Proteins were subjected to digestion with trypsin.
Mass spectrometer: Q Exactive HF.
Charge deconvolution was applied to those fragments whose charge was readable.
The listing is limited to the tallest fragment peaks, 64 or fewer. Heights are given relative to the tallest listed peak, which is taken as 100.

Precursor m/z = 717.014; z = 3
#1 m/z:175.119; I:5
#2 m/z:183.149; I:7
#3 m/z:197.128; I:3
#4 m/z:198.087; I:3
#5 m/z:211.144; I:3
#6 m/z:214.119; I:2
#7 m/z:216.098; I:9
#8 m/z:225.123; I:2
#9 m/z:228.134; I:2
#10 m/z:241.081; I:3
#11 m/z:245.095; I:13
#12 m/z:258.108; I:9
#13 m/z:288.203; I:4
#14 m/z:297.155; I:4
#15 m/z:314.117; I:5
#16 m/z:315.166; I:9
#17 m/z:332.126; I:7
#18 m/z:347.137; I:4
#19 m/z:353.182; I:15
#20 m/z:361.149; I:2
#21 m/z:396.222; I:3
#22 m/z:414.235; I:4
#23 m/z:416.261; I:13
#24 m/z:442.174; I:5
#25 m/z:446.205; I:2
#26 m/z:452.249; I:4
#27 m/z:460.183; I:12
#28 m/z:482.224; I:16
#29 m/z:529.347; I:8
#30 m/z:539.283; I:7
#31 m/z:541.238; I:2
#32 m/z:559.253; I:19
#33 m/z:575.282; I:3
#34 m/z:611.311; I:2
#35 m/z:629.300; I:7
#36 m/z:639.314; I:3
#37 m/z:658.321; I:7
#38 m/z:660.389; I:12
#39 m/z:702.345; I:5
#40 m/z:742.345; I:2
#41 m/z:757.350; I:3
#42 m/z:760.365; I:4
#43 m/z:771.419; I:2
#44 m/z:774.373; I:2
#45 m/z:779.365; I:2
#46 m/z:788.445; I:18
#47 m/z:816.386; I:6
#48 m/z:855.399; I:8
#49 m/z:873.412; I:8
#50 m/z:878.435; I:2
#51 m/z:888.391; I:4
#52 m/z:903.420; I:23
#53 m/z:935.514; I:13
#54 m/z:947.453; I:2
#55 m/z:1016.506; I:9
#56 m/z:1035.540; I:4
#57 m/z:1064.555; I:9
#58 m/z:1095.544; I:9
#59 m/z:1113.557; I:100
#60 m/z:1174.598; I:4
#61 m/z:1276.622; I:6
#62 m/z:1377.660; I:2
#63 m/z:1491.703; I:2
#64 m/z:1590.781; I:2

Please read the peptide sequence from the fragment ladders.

With a charge of 3+, the precursor at m/z 717.014 amounts to 2148.020 Da as a neutral molecule.

y ions, from the C-terminus, starting at water plus a proton (19.018):
y? 452.249: +433.231 = unidentified residues
y? 539.283: +87.034 = S
y? 702.345: +163.062 = Y
y? 816.386: +114.041 = N
y? 903.420: +87.034 = S
y? 1016.506: +113.086 = L/I
y? 1113.557: +97.051 = P
y? 1276.622: +163.065 = Y
y? 1377.660: +101.038 = T
y? 1491.703: +114.043 = N
y? 1590.781: +99.078 = V
From the last y ion up to MH+: 558.25 = unidentified residues

b series, reading in from the N-terminus, initial value a proton (1.007):
b2 245.095: +244.088 = a gap consistent with D + E, or M(+15.99) + P
b3 332.126: +87.031 = S
b4 460.183: +128.057 = Q
b5 559.253: +99.070 = V
b6 658.321: +99.068 = V
b8 873.412: +215.091 = a gap consistent with N + T, or Q + S

The steps fix <244.088>SQVVNTYPLSNYS<433.231>, where a mass stands for residues that they leave open. Mass does not tell L from I, so L stands for either.

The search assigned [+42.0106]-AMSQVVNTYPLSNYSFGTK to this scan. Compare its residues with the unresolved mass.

[+42.0106]-AM weighs 244.088, for the gap of 244.088.
FGTK weighs 433.233, for the gap of 433.231.
The peptide's calculated mass is 2148.020 Da.

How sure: 99%
Marked peaks: y4 at 452.249; y5 at 539.283; y6 at 702.345; y7 at 816.386; y8 at 903.420; y9 at 1016.506; y10 at 1113.557; y11 at 1276.622; y12 at 1377.660; y13 at 1491.703; y14 at 1590.781; b2 at 245.095; b3 at 332.126; b4 at 460.183; b5 at 559.253; b6 at 658.321; b8 at 873.412; y10-H2O at 1095.544; b3-H2O at 314.117; b4-H2O at 442.174; b5-H2O at 541.238; b8-H2O at 855.399; internal-PL-CO at 183.149; internal-SQ-H2O at 198.087; internal-PL at 211.144; internal-VN at 214.119; internal-SQ at 216.098; internal-QV at 228.134; internal-SQV-H2O at 297.155; internal-SQV at 315.166; internal-MSQ at 347.137; internal-SQVV at 414.235; internal-MSQV at 446.205; internal-PLSNY at 575.282